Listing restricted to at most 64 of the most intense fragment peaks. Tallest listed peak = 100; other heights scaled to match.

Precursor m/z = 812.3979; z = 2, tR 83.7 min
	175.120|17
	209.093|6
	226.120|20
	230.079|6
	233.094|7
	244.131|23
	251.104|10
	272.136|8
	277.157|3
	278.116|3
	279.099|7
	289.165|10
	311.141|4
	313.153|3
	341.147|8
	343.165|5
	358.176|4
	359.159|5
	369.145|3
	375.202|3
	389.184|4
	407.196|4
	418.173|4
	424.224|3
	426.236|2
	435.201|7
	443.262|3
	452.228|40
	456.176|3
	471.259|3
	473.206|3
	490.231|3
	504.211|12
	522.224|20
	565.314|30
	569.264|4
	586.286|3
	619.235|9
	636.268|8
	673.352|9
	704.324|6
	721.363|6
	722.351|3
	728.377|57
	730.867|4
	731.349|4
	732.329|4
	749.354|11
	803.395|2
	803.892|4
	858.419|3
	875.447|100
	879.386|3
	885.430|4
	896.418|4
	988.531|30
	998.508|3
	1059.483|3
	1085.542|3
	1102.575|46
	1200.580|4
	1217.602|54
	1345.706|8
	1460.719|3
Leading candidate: YDKDNLFYIYNR
Probability correct: 99%
Molecular formula: C76H106N18O22 | Theoretical neutral mass: 1622.7729 Da | Share of listed intensity explained: 87% | Precursor neutral mass: 1622.781 Da | Order not fixed by the main ion series: none
Assignments:
y1	175.120
y2	289.165
y3	452.228
y4	565.314
y5	728.377
y6	875.447
y7	988.531
y8	1102.575
y9	1217.602
y10	1345.706
y10^2	673.352
y11	1460.719
y11^2	730.867
b2	279.099
b3	407.196
b4	522.224
b5	636.268
b6	749.354
b7	896.418
b8	1059.483
y2-17	272.136
y3-17	435.201
y6-17	858.419
y8-17	1085.542
y9-17	1200.580
y11-17^2	722.351
b3-18	389.184
b4-18	504.211
b5-17	619.235
b6-17	732.329
b7-17	879.386
a2	251.104
p-18^2	803.395
p-17^2	803.892
int(DN)	230.079
int(DK)	244.131
int(YI)	277.157
int(YN)	278.116
int(FY)	311.141
int(DNL)	343.165
int(KDN)	358.176
int(DKD)	359.159
int(NLF)	375.202
int(LFY)	424.224
int(KDNL)	471.259
int(DNLF)	490.231

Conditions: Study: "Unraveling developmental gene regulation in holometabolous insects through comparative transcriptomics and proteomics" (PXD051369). Sample source (organism): Bombyx mori. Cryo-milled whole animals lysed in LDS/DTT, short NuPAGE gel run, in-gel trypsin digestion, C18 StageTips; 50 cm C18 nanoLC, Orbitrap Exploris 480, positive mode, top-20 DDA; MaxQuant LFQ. Experimental condition: material: whole animal; time: egg, freshly laid (white); stage: egg. Cleavage enzyme: trypsin. Setup: Orbitrap Exploris 480, HCD.